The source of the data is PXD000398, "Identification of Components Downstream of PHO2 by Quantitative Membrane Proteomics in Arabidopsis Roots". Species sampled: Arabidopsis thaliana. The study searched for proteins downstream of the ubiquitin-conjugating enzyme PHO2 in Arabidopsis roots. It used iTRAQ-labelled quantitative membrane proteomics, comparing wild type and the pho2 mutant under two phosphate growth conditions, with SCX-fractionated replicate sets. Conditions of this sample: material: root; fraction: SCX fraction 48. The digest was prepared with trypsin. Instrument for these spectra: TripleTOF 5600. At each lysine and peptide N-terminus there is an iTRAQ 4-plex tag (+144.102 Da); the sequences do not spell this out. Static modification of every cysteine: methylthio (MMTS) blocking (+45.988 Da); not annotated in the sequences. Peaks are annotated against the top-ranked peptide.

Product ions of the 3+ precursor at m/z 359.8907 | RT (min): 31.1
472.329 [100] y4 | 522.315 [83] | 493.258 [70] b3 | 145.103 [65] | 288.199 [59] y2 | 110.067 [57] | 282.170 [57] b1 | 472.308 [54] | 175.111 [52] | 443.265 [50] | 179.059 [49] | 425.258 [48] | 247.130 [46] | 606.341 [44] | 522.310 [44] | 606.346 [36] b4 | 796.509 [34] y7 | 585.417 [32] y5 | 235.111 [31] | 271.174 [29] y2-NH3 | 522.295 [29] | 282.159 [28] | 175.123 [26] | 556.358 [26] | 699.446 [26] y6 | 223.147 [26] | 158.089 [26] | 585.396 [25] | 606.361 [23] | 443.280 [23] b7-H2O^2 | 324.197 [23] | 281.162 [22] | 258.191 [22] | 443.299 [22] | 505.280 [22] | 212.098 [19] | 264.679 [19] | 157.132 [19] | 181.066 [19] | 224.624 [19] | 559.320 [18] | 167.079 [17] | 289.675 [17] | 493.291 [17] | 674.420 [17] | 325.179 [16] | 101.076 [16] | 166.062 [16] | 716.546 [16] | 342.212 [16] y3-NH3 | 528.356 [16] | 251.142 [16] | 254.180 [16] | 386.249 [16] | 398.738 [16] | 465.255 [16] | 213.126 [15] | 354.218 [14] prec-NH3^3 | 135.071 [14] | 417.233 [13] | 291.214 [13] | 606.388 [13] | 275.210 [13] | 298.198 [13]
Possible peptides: {"HPNLLALR": "secure"}
Formula: C46[13C]3H84N15[15N]O11; Theoretical neutral mass: 1076.6576 Da; Precursor error: -6.8 ppm; Bond coverage: 5 of 7